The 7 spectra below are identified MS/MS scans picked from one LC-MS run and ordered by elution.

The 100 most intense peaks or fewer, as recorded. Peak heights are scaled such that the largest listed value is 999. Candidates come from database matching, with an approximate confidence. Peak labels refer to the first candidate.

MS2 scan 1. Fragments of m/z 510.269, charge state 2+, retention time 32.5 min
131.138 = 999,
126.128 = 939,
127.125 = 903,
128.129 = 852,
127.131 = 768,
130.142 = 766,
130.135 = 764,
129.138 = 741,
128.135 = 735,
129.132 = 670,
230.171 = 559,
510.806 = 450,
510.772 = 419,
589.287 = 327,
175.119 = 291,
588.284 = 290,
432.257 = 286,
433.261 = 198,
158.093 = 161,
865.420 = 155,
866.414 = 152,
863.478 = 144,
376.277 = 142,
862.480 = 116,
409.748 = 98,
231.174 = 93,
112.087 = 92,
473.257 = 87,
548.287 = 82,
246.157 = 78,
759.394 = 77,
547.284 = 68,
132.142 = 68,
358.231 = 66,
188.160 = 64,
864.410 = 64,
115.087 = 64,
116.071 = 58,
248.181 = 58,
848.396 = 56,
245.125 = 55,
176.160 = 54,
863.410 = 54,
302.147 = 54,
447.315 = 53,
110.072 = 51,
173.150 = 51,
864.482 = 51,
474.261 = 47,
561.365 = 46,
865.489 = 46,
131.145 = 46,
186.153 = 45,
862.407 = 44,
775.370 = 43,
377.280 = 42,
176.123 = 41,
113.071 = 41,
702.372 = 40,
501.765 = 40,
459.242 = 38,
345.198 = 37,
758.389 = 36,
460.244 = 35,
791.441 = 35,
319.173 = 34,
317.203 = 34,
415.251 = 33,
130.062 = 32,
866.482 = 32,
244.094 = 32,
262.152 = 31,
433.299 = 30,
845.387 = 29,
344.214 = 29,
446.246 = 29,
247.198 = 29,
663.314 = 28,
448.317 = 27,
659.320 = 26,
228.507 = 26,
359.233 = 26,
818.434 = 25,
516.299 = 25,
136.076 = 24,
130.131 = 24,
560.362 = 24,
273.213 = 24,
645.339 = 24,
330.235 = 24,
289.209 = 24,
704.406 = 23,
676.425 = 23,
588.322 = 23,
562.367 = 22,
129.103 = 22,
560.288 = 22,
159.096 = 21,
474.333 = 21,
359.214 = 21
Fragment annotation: 112.087 immonium R-NH3, 126.128 reporter ion, 127.125 reporter ion, 127.131 reporter ion, 128.129 reporter ion, 128.135 reporter ion, 129.132 reporter ion, 129.138 reporter ion, 130.131 reporter ion, 130.135 reporter ion, 130.142 reporter ion, 131.138 reporter ion, 131.145 reporter ion, 132.142 reporter ion isotope, 158.093 y1-NH3, 159.096 y1-NH3 isotope, 175.119 y1, 176.123 y1 isotope, 230.171 cleaved tag, 231.174 cleaved tag isotope, 245.125 y2-NH3, 262.152 y2, 302.147 y3-NH3, 319.173 y3, 330.235 a1, 358.231 b1, 359.233 b1 isotope, 432.257 y4, 473.257 b2, 474.261 b2 isotope, 547.284 y5, 560.288 a3, 588.284 b3, 758.389 b5
Suggested sequence: (tmt)-QDDIGSR
Assignment confidence: confident
Modifications: a TMT 6/10/11-plex tag on the N-terminus; Formula: C38[13C]4H71N12[15N]O16; Calculated mass: 1018.5246 Da; Organism: Saccharomyces cerevisiae; Precursor neutral mass: 1018.523 Da

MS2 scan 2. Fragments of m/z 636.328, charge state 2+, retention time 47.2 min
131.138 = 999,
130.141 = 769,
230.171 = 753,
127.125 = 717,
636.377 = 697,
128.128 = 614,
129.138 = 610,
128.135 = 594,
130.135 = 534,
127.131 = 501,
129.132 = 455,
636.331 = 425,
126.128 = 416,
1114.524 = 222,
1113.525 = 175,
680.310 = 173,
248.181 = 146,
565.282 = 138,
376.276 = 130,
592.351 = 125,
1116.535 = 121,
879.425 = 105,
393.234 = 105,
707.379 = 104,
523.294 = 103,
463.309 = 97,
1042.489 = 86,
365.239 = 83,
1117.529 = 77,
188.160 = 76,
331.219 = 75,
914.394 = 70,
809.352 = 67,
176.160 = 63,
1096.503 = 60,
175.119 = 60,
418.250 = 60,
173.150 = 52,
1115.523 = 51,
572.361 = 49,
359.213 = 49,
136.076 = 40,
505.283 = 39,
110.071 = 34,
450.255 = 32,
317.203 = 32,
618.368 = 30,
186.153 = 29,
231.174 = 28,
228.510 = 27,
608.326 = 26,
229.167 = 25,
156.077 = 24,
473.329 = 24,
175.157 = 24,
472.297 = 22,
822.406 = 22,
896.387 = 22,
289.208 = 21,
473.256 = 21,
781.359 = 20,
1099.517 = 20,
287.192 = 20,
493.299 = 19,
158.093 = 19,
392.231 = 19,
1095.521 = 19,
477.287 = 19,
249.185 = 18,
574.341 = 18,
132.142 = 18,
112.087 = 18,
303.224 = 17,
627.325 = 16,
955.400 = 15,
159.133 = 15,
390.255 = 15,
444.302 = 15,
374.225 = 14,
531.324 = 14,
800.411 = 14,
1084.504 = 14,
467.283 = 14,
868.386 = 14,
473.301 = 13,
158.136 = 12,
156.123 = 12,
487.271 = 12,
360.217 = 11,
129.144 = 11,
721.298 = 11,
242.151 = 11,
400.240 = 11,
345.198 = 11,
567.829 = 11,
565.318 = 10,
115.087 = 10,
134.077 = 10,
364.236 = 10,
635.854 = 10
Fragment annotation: 126.128 reporter ion, 127.125 reporter ion, 127.131 reporter ion, 128.128 reporter ion, 128.135 reporter ion, 129.132 reporter ion, 129.138 reporter ion, 129.144 reporter ion, 130.135 reporter ion, 130.141 reporter ion, 131.138 reporter ion, 132.142 reporter ion isotope, 136.076 immonium Y, 230.171 cleaved tag, 231.174 cleaved tag isotope, 365.239 a1, 376.276 y1, 393.234 b1, 450.255 b2, 463.309 y2, 565.282 b3, 574.341 y3-H2O, 592.351 y3, 627.325 precursor-H2O(2+), 636.331 precursor(2+), 680.310 b4, 707.379 y4, 781.359 a5, 809.352 b5, 822.406 y5, 868.386 a6, 879.425 y6, 896.387 b6
Suggested sequence: (tmt)-YGDDESK(tmt)
Assignment confidence: confident
Modifications: a TMT 6/10/11-plex tag on the N-terminus and a TMT 6/10/11-plex tag on K7; Formula: C49[13C]8H88N10[15N]2O20; Calculated mass: 1270.6447 Da; Organism: Saccharomyces cerevisiae; Precursor neutral mass: 1270.641 Da

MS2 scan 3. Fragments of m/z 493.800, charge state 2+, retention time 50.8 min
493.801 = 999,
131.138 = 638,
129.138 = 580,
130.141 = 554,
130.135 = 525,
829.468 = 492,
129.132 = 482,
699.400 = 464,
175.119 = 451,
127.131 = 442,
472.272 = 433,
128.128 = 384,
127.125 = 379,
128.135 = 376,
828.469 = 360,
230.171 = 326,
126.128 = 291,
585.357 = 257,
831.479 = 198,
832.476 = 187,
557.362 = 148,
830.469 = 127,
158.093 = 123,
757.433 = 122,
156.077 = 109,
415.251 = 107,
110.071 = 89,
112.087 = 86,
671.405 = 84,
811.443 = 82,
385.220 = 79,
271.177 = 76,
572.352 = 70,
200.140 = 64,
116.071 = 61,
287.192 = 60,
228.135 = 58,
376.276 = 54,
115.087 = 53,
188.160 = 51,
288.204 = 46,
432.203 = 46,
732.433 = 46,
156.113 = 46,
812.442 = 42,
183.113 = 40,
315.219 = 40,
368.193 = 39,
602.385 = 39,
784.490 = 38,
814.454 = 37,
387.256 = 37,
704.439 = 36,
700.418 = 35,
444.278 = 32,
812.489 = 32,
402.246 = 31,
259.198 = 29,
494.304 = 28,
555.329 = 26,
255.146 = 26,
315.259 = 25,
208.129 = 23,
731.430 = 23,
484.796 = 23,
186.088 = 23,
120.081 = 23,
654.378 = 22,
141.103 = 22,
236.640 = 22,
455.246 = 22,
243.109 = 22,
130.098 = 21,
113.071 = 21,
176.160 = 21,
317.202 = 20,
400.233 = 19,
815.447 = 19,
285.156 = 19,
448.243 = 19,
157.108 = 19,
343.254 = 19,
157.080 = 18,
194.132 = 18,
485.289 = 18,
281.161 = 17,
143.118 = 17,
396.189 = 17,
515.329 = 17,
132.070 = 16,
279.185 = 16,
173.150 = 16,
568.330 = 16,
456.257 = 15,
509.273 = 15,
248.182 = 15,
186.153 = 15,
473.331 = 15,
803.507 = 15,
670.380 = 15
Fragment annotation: 112.087 immonium R-NH3, 126.128 reporter ion, 127.125 reporter ion, 127.131 reporter ion, 128.128 reporter ion, 128.135 reporter ion, 129.132 reporter ion, 129.138 reporter ion, 130.135 reporter ion, 130.141 reporter ion, 131.138 reporter ion, 157.108 y1-H2O, 158.093 y1-NH3, 175.119 y1, 186.088 int QG, 200.140 int LN-CO, 228.135 int LN, 230.171 cleaved tag, 259.198 a1, 271.177 y2-NH3, 285.156 int GLN, 287.192 b1, 288.204 y2, 385.220 y3-NH3, 387.256 a2, 402.246 y3, 415.251 b2, 444.278 a3, 455.246 b3-NH3, 472.272 b3, 484.796 precursor-H2O(2+), 485.289 precursor-NH3(2+), 493.801 precursor(2+), 494.304 precursor(2+) isotope, 515.329 y4, 555.329 y5-NH3, 557.362 a4, 568.330 b4-NH3, 572.352 y5, 585.357 b4, 671.405 a5, 699.400 b5, 784.490 a6, 812.489 b6
Suggested sequence: (tmt)-GQGLNLR
Assignment confidence: confident
Modifications: a TMT 6/10/11-plex tag on the N-terminus; Formula: C39[13C]4H76N13[15N]O12; Calculated mass: 985.5872 Da; Organism: Saccharomyces cerevisiae; Precursor neutral mass: 985.585 Da

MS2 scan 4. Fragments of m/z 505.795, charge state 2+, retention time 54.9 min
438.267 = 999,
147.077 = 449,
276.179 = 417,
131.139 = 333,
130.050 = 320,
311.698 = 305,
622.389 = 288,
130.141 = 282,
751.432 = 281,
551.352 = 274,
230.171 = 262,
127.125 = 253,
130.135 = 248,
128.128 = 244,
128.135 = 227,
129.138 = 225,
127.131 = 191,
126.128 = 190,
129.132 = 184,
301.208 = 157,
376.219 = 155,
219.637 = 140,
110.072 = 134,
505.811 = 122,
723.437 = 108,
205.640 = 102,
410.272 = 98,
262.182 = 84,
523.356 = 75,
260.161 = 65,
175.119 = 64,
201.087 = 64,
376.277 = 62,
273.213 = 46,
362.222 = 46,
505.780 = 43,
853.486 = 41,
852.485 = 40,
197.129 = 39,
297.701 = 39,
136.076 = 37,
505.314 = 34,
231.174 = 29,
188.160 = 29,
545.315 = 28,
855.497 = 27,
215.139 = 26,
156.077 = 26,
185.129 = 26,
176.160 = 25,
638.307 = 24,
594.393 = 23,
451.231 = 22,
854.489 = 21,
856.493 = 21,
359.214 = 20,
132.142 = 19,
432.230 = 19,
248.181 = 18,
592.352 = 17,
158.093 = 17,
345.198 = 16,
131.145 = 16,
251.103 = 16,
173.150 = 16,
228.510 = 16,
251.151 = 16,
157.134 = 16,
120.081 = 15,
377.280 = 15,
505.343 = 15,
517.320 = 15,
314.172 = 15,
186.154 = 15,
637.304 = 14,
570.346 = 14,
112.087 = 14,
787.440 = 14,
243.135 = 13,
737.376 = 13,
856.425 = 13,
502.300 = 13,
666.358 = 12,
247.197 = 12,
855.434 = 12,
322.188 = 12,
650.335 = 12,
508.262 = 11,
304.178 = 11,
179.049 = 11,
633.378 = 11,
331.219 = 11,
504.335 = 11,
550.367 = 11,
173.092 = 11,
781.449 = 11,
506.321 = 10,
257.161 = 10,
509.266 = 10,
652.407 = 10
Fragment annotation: 110.072 immonium H, 126.128 reporter ion, 127.125 reporter ion, 127.131 reporter ion, 128.128 reporter ion, 128.135 reporter ion, 129.132 reporter ion, 129.138 reporter ion, 130.135 reporter ion, 130.141 reporter ion, 131.139 reporter ion, 131.145 reporter ion, 132.142 reporter ion isotope, 147.077 y1, 157.134 int LA-CO, 173.092 int AE-CO, 185.129 int LA, 201.087 int AE, 230.171 cleaved tag, 231.174 cleaved tag isotope, 243.135 y2-NH3, 251.151 int HL, 260.161 y2, 273.213 a1, 301.208 b1, 311.698 b4(2+), 314.172 int LAE, 322.188 int HLA, 376.219 b5(2+), 410.272 a2, 438.267 b2, 451.231 int HLAE, 523.356 a3, 551.352 b3, 594.393 a4, 622.389 b4, 723.437 a5, 751.432 b5
Suggested sequence: (tmt)-AHLAEIQ
Assignment confidence: fairly confident
Modifications: a TMT 6/10/11-plex tag on the N-terminus; Formula: C42[13C]4H76N11[15N]O13; Calculated mass: 1009.5759 Da; Organism: Saccharomyces cerevisiae; Precursor neutral mass: 1009.575 Da

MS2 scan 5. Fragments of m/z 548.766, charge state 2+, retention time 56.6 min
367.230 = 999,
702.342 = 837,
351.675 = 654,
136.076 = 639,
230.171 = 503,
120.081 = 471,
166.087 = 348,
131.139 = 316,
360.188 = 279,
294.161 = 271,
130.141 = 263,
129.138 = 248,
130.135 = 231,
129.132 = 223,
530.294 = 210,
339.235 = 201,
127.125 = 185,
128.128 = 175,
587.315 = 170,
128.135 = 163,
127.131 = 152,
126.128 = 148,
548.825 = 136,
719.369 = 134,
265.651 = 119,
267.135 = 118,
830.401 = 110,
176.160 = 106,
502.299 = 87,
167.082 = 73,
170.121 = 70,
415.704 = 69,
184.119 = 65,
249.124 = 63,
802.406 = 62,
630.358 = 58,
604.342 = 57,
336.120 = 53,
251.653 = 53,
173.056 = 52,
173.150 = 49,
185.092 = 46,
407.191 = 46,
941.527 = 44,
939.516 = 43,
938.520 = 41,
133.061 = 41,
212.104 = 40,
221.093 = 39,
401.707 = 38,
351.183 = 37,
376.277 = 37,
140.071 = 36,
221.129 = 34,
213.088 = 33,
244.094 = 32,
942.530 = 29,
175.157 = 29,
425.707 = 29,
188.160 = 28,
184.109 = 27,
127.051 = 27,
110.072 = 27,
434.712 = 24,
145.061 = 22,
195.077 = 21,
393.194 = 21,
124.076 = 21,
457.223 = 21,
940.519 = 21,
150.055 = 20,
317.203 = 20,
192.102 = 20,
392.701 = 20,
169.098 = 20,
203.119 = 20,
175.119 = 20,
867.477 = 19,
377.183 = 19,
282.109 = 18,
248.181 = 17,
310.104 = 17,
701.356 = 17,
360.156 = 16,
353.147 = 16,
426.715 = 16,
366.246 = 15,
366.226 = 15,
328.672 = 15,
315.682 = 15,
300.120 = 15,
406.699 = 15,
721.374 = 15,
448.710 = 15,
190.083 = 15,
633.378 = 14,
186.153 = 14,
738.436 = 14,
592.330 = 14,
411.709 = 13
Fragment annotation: 110.072 immonium H, 120.081 immonium F, 126.128 reporter ion, 127.125 reporter ion, 127.131 reporter ion, 128.128 reporter ion, 128.135 reporter ion, 129.132 reporter ion, 129.138 reporter ion, 130.135 reporter ion, 130.141 reporter ion, 131.139 reporter ion, 136.076 immonium Y, 145.061 int GD-CO, 166.087 y1, 173.056 int GD, 221.093 int YG, 230.171 cleaved tag, 244.094 int DQ, 249.124 y2-H2O, 267.135 y2, 336.120 int YGD, 339.235 a1, 351.675 b4(2+), 367.230 b1, 377.183 y3-H2O, 406.699 b5-H2O(2+), 407.191 b5-NH3(2+), 415.704 b5(2+), 457.223 b6-H2O(2+), 502.299 a2, 530.294 b2, 587.315 b3, 702.342 b4, 802.406 a5, 830.401 b5
Suggested sequence: (tmt)-HYGDQTF
Assignment confidence: fairly confident
Modifications: a TMT 6/10/11-plex tag on the N-terminus; Formula: C47[13C]4H70N11[15N]O15; Calculated mass: 1095.5188 Da; Organism: Saccharomyces cerevisiae; Precursor neutral mass: 1095.517 Da

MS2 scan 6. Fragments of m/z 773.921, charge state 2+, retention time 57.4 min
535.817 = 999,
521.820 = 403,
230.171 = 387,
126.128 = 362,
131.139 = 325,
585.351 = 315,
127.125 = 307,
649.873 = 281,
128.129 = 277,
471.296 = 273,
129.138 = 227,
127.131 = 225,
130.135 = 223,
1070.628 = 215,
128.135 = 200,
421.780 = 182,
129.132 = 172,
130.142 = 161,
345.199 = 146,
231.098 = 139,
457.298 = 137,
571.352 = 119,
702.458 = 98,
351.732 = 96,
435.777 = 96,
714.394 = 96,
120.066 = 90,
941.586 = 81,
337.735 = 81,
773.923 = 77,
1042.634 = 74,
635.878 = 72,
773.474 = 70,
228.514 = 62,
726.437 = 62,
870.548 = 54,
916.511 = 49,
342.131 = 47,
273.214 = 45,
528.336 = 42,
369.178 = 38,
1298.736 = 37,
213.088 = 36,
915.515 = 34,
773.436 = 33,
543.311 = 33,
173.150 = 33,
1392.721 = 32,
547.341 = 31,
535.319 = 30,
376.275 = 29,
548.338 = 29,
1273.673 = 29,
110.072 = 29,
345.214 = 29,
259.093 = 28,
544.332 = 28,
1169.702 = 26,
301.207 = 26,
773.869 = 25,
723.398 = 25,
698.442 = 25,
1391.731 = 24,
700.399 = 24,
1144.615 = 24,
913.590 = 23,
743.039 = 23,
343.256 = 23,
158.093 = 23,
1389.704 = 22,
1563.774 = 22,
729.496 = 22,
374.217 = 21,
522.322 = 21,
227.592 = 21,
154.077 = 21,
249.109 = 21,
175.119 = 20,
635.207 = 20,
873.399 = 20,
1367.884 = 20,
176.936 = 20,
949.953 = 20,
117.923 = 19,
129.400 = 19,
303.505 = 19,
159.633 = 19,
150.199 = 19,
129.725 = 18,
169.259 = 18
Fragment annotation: 120.066 y1, 126.128 reporter ion, 127.125 reporter ion, 127.131 reporter ion, 128.129 reporter ion, 128.135 reporter ion, 129.132 reporter ion, 129.138 reporter ion, 130.135 reporter ion, 130.142 reporter ion, 131.139 reporter ion, 230.171 cleaved tag, 231.098 y2-H2O, 249.109 y2, 259.093 int EE, 345.199 b1, 369.178 int PAAE, 471.296 b5(2+), 535.817 b6(2+), 585.351 b7(2+), 649.873 b8(2+), 702.458 b2, 714.394 b9(2+), 773.923 precursor(2+), 870.548 b4, 913.590 a5, 941.586 b5, 1042.634 a6, 1070.628 b6, 1169.702 b7, 1298.736 b8
Suggested sequence: (tmt)-DK(tmt)PAAEVEET
Assignment confidence: confident
Modifications: a TMT 6/10/11-plex tag on the N-terminus and a TMT 6/10/11-plex tag on K2; Formula: C61[13C]8H113N13[15N]2O24; Calculated mass: 1545.8292 Da; Organism: Saccharomyces cerevisiae; Precursor neutral mass: 1545.827 Da

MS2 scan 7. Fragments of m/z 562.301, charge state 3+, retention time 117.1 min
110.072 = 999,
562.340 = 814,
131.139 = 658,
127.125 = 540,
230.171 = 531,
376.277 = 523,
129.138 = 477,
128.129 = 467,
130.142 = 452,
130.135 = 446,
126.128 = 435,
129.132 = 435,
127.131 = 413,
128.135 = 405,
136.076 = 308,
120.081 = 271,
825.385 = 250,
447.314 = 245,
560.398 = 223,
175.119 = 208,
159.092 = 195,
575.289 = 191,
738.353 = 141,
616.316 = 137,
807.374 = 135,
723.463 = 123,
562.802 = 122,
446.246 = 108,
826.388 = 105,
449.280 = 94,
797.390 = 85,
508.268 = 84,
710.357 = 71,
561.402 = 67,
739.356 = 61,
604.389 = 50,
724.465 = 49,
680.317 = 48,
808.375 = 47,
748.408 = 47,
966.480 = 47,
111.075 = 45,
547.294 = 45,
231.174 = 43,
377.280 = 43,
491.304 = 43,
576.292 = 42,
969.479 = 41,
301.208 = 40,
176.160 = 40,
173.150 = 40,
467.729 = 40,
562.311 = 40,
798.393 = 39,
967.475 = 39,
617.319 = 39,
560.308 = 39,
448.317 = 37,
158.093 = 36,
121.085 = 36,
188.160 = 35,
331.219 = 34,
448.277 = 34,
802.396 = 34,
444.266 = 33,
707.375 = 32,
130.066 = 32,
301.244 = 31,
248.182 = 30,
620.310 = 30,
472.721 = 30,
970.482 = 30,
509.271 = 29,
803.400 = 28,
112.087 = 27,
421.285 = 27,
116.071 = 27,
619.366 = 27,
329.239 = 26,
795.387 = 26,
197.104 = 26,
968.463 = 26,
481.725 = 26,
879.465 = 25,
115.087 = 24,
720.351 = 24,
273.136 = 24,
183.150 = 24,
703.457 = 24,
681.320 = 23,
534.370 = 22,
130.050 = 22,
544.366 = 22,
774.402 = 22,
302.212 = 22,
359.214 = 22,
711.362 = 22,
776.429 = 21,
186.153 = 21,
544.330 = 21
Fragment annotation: 110.072 immonium H, 111.075 immonium H isotope, 126.128 reporter ion, 127.125 reporter ion, 127.131 reporter ion, 128.129 reporter ion, 128.135 reporter ion, 129.132 reporter ion, 129.138 reporter ion, 130.135 reporter ion, 130.142 reporter ion, 131.139 reporter ion, 136.076 immonium Y, 230.171 cleaved tag, 231.174 cleaved tag isotope, 331.219 b1, 376.277 y1, 377.280 y1 isotope, 446.246 b2, 447.314 y2, 448.317 y2 isotope, 472.721 b6-H2O(2+), 481.725 b6(2+), 547.294 a3, 560.398 y3, 561.402 y3 isotope, 575.289 b3, 576.292 b3 isotope, 710.357 a4, 711.362 a4 isotope, 723.463 y4, 724.465 y4 isotope, 738.353 b4, 739.356 b4 isotope, 797.390 a5, 798.393 a5 isotope, 807.374 b5-H2O, 808.375 b5-H2O isotope, 825.385 b5, 826.388 b5 isotope
Suggested sequence: (tmt)-TDEYSHYLAK(tmt)
Assignment confidence: confident
Modifications: a TMT 6/10/11-plex tag on the N-terminus and a TMT 6/10/11-plex tag on K10; Formula: C71[13C]8H119N15[15N]2O23; Calculated mass: 1683.8874 Da; Organism: Saccharomyces cerevisiae; Precursor neutral mass: 1683.881 Da

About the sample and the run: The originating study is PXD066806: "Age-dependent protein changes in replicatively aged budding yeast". Derived from Saccharomyces cerevisiae. Sample details: strain: BY4743 (diploid); material: isolated nuclei. Digestion: trypsin. The data come from Q Exactive.